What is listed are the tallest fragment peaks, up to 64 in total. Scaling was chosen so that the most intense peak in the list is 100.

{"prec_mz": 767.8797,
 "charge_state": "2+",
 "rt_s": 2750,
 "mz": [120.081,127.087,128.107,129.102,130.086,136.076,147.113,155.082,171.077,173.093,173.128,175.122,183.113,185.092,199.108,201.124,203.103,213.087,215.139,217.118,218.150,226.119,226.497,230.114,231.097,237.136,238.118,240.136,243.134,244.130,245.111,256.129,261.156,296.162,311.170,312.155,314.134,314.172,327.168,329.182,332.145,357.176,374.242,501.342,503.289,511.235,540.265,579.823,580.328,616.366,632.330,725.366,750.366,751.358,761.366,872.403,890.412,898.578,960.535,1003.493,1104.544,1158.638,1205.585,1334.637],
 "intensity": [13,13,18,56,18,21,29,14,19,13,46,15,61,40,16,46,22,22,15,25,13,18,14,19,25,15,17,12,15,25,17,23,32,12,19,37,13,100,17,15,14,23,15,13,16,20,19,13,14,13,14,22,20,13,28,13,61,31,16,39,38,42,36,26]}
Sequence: VTETTIEEEELNK (confidence 99%)
Elemental formula: C64H107N15O28; Monoisotopic mass: 1533.7410 Da; Error: +2.5 ppm; Matched intensity: 45%; Bond coverage: 11 of 12; Precursor neutral mass: 1533.745 Da; Residues the ladder does not order: V1-T2
What each peak is: 890.41 [y7] | 183.11 [b2-H2O] | 129.10 [y1-H2O] | 173.13 [a2] | 201.12 [b2] | 1003.49 [y8] | 1104.54 [y9] | 312.16 [b3-H2O] | 1205.59 [y10] | 261.16 [y2] | 147.11 [y1] | 761.37 [y6] | 1334.64 [y11] | 244.13 [y2-NH3] | 357.18 [internal ELN] | 130.09 [y1-NH3] | 503.29 [y4] | 374.24 [y3] | 332.15 [internal TET] | 632.33 [y5] | 314.13 [internal TET-H2O] | 872.40 [y7-H2O]

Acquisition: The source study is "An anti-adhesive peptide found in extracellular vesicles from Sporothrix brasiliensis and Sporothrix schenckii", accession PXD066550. In terms of species, the sample is from Sporothrix sp. Extracellular vesicles were isolated from two sporotrichosis agents, Sporothrix brasiliensis and Sporothrix schenckii, grown on solid medium, and their protein cargo was characterised by label-free proteomics to find shared and species-specific components. Three biological replicates per species were run, mostly in technical duplicate. For digestion, trypsin was used. MS2 spectra: HCD, acquired on Orbitrap Exploris 480.